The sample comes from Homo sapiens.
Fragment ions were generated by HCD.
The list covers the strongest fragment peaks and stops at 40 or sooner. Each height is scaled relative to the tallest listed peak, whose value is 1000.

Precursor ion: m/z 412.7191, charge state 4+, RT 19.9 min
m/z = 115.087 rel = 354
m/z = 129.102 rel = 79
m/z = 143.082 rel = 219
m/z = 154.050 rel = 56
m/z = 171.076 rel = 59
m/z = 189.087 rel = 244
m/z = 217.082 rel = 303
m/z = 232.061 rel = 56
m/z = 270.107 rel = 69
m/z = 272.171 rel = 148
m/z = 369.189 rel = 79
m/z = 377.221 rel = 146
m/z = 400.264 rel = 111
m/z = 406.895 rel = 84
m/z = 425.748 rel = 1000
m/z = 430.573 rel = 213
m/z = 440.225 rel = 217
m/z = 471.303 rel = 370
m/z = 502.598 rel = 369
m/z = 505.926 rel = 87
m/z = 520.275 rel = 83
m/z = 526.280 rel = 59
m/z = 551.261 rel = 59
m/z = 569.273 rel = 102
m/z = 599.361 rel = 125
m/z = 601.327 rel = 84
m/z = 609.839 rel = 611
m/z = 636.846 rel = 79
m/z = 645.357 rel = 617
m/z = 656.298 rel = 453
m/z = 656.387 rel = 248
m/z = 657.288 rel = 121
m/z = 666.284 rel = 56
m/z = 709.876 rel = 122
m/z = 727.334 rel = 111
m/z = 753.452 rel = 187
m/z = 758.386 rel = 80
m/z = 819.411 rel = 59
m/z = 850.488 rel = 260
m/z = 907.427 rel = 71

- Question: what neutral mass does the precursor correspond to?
  1646.847 Da, where the mass equals 4 times (m/z − 1.00728).

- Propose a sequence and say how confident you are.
  AASEAPRDPPGQAKPR
Match probability: 99%

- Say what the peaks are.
  y2	272.171
y3	400.264
y4	471.303
y5	599.361
y6	656.387
y7++	377.221
y8	850.488
y8++	425.748
y11++	609.839
y11+++	406.895
y12++	645.357
y12+++	430.573
y13++	709.876
y14+++	502.598
y15+++	526.280
b2	143.082
y11-NH3++	601.327
y12-NH3++	636.846
a2	115.087
internal SE-CO	189.087
internal SE	217.082
internal PRD	369.189
internal APRD	440.225